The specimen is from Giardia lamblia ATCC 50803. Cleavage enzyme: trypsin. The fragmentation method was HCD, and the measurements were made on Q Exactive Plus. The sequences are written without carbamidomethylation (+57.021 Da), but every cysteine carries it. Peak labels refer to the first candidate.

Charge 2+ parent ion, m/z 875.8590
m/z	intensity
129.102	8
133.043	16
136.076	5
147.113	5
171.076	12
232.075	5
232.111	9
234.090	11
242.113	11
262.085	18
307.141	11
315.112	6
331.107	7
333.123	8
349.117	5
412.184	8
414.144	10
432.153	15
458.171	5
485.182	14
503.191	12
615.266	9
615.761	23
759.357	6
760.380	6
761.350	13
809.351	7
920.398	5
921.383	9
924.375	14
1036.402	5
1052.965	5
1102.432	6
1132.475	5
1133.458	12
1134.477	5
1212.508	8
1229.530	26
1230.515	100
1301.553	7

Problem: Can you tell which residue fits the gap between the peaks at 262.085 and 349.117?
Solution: Difference 87.032, in line with serine (S) (residue mass 87.032).

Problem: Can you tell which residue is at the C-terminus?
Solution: Lysine, K.

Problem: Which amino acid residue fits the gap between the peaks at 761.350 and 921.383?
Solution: The interval measures 160.033 and matches cysteine (C) with carbamidomethylation, residue mass 160.031.

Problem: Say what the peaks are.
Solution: {"y10": 1230.52, "y10++": 615.76, "b2": 262.09, "a1": 133.04, "b4-H2O": 432.15, "y6": 761.35, "y9": 1133.46, "b5-H2O": 503.19, "a2": 234.09, "y2": 307.14, "y7": 921.38, "y10-H2O": 1212.51, "y1-H2O": 129.10, "b3-H2O": 331.11, "y11": 1301.55, "y1": 147.11, "b3": 349.12, "y8": 1036.40}

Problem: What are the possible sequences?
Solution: CTSTAPPDCPIEN(deam)CK [probable]

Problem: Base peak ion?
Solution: Assignment for m/z 1230.515: y10, i.e. the last 10 residues (PPDCPIENCK), charge 1+.